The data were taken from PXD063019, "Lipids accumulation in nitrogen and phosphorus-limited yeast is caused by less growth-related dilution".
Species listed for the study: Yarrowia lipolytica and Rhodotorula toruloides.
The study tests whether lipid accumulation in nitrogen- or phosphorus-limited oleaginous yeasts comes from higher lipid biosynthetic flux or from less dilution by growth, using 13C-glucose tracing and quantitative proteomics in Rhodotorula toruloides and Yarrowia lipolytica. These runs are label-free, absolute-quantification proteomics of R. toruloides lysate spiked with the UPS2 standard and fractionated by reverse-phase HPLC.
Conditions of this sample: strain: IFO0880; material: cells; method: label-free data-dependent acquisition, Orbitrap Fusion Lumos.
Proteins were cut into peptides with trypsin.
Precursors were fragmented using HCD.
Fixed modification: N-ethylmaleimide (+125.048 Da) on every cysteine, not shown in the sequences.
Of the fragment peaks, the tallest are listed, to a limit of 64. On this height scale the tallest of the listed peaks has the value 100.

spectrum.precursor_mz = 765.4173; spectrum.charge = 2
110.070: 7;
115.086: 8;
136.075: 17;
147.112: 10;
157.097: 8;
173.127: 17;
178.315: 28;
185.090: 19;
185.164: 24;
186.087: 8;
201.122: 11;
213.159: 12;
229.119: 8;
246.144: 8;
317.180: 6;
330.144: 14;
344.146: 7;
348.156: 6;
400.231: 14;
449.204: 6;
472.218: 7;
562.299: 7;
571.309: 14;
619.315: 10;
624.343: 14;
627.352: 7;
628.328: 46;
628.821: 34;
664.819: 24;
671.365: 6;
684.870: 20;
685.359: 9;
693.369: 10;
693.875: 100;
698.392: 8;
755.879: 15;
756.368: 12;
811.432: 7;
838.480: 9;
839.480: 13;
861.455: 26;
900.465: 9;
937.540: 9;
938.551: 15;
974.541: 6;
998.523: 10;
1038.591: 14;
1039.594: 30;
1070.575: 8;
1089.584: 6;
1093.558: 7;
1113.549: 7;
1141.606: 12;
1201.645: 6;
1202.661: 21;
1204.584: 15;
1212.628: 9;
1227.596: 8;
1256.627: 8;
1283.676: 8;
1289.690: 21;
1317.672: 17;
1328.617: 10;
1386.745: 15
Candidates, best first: {"LVLDDIYANLPQR": 0.99}
Modifications: none | Elemental formula: C69H112N18O21 | Calculated mass: 1528.8249 Da | Bonds covered: 8 of 12 | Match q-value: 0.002 | Neutral mass: 1528.820 Da
Fragment annotation:
136.075 imm Y
185.164 a2
213.159 b2
400.231 y3
627.352 y5
698.392 y6
861.455 y7
974.541 y8
1089.584 y9
1204.584 y10
1317.672 y11